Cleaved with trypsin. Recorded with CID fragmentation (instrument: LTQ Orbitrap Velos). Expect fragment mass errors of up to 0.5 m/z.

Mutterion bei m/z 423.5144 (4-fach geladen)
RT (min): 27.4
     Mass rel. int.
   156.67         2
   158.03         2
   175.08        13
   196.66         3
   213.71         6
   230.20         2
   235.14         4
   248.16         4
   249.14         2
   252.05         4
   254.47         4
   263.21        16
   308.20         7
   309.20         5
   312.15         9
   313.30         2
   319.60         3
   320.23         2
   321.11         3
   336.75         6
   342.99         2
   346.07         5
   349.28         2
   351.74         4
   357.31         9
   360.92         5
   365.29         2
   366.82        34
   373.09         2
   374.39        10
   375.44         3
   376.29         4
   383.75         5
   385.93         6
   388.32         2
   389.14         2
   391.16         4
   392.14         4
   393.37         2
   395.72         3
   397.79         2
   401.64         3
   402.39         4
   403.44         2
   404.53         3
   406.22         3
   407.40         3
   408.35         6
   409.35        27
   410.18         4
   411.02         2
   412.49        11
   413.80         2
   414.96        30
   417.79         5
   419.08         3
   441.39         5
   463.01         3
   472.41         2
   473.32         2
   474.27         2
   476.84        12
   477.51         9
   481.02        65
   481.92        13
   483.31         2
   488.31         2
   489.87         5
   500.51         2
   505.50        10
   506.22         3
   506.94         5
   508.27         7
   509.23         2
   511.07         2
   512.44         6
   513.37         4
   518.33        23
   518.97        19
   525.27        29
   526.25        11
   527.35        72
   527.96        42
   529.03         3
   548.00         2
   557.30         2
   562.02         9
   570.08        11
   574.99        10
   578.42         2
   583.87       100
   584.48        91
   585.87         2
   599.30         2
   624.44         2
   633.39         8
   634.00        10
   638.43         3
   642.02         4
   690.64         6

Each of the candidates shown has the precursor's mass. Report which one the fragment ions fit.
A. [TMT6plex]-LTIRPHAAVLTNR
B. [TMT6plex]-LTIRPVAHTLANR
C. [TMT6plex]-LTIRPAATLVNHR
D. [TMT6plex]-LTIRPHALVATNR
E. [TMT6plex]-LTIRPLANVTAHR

C = [TMT6plex]-LTIRPAATLVNHR. Matched b and y ions: 13 for A, 13 for B, 21 for C, 13 for D and 13 for E.

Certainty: very strong
Peak annotations: y1 +R (175.08) | y2 +H (312.15) | y4 +VN (525.27) | y4^2+ (263.21) | y5 +L (638.43) | b3 +[TMT6plex]-LTI (557.30) | b4^2+ +R (357.31) | b7^2+ +PAA (476.84) | b8^2+ +T (527.35) | b9^2+ +L (583.87) | b10^2+ +V (633.39) | b8-H2O^2+ (518.33) | b9-H2O^2+ (574.99) | y4 M+1 (526.25)